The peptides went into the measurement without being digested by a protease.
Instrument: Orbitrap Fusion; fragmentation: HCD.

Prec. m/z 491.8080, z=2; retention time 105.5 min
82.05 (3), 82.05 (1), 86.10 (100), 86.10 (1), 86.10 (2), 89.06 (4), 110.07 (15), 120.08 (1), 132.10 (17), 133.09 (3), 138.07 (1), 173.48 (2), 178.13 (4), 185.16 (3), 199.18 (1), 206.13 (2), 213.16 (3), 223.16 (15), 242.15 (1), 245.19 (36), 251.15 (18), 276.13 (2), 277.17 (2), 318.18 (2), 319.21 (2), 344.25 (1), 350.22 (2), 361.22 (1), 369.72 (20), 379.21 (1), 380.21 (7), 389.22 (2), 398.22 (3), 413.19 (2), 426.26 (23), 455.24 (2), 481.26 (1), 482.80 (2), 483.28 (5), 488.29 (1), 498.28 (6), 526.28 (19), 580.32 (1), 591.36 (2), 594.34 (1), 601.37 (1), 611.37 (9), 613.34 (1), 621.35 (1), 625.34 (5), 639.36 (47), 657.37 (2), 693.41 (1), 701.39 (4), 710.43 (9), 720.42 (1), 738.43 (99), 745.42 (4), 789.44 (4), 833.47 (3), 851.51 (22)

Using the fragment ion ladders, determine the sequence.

For precursor m/z 491.8080 and charge 2+: neutral mass 981.601 Da.

For the y series, read from the C-terminus and start from water plus a proton (19.018):
y1 132.10: +113.08 = L/I
y2 245.19: +113.09 = L/I
y3 344.25: +99.06 = V
Last y ion to MH+: 638.36 = a gap, not read here

The b series goes from the N-terminus, and its starting value is a proton (1.007):
b2 251.15: +250.14 = a gap that fits H + L/I (order open)
b3 398.22: +147.07 = F
b4 455.24: +57.02 = G
b5 526.28: +71.04 = A
b6 639.36: +113.08 = L/I
b7 738.43: +99.07 = V
b8 851.51: +113.08 = L/I
(MH+ - H2O) less the final b ion: 113.09 = L/I

What the steps support is [250.14 Da]FGALVLL; they leave the rest open. Each L may be isoleucine.

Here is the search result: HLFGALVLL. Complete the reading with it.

HL accounts for the 250.14 gap (calc. 250.143).
Its calculated mass is 981.601 Da, and the precursor gives 981.601.

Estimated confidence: near certain, 99%
Annotation: 86.10 -> immonium L/I | 110.07 -> immonium H | 120.08 -> immonium F | 132.10 -> y1 | 185.16 -> int. LV-CO | 213.16 -> int. LV | 223.16 -> a2 | 242.15 -> int. GAL | 245.19 -> y2 | 251.15 -> b2 | 276.13 -> int. FGA | 318.18 -> int. LFG | 344.25 -> y3 | 369.72 -> b7++ | 380.21 -> b3-H2O | 389.22 -> int. LFGA | 398.22 -> b3 | 426.26 -> b8++ | 455.24 -> b4 | 482.80 -> precursor-H2O++ | 498.28 -> a5 | 526.28 -> b5 | 611.37 -> a6 | 621.35 -> b6-H2O | 639.36 -> b6 | 710.43 -> a7 | 720.42 -> b7-H2O | 738.43 -> b7 | 851.51 -> b8